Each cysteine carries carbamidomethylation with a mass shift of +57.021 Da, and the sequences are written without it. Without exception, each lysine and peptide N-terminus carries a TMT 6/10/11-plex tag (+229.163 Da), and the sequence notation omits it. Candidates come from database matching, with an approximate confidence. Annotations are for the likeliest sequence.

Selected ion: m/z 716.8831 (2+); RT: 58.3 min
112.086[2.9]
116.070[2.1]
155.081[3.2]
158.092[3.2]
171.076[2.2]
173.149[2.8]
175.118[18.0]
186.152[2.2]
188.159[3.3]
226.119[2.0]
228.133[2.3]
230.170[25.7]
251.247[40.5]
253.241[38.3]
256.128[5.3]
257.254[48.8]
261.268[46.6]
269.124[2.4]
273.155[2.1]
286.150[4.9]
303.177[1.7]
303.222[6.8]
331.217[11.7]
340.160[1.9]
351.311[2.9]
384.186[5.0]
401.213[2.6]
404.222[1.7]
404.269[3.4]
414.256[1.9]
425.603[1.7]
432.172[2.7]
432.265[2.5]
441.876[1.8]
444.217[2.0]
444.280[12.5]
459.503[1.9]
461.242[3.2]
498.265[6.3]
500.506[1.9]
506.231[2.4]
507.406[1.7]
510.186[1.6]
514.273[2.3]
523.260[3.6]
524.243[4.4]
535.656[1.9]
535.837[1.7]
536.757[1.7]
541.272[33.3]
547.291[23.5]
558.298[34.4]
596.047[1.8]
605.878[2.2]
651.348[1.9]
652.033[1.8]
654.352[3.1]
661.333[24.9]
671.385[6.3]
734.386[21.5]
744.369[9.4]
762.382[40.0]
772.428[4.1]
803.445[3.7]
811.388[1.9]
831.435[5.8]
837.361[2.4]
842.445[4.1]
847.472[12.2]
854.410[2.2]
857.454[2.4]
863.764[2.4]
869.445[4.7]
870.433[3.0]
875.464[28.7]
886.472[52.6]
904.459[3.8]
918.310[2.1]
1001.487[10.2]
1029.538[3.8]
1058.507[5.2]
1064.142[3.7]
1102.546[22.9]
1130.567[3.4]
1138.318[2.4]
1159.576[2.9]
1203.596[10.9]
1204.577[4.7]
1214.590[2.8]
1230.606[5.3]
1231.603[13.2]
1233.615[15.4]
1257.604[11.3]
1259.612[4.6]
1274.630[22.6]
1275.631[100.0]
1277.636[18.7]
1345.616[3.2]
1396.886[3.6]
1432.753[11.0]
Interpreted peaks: 175.118 y1+ +R | 303.177 y2+ +Q | 404.222 y3+ +T | 461.242 y4+ +G | 558.298 y5+ +P | 671.385 y6+ +L | 772.428 y7+ +T | 886.472 y8+ +N | 1102.546 y10+ +TD | 331.217 b1+ +T | 432.265 b2+ +T | 547.291 b3+ +D | 661.333 b4+ +N | 762.382 b5+ +T | 875.464 b6+ +L | 1029.538 b8+ +PG | 158.092 y1-NH3+ | 286.150 y2-NH3+ | 444.217 y4-NH3+ | 541.272 y5-NH3+ | 654.352 y6-NH3+ | 869.445 y8-NH3+ | 414.256 b2-H2O+ | 744.369 b5-H2O+ | 857.454 b6-H2O+ | 303.222 a1+ | 404.269 a2+ | 734.386 a5+ | 847.472 a6+ | 1432.753 prec+ | 256.128 internal PGT | 384.186 internal PGTQ | 432.172 internal TDNT | 112.086 R-NH3 immonium | 230.170 tag ion
Possible identities:
1. TTDNTLPGTQR: very strong
Modifications: only the fixed ones
Formula: C56[13C]4H102N17[15N]O22
Calculated mass: 1431.7521 Da
Bonds covered: 10 of 10
Protein: Actinin alpha (MGAL_10B074205, A0A8B6H3U1)
Position in protein: 111-121
Species: Mytilus galloprovincialis
Precursor neutral mass: 1431.752 Da
Residues whose order the peaks leave open: none

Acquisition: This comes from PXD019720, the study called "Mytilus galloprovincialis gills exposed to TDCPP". In terms of species, the sample is from Mytilus galloprovincialis. Conditions of this sample: run type: fraction series; material: gills; mixed conditions: control, solvent control (acetone) and TDCPP 10 µg/L at 7 and 28 days; extract: high pH reversed-phase peptide fraction; fraction: fraction 3. Digested with trypsin. Spectra were acquired on LTQ Orbitrap Elite.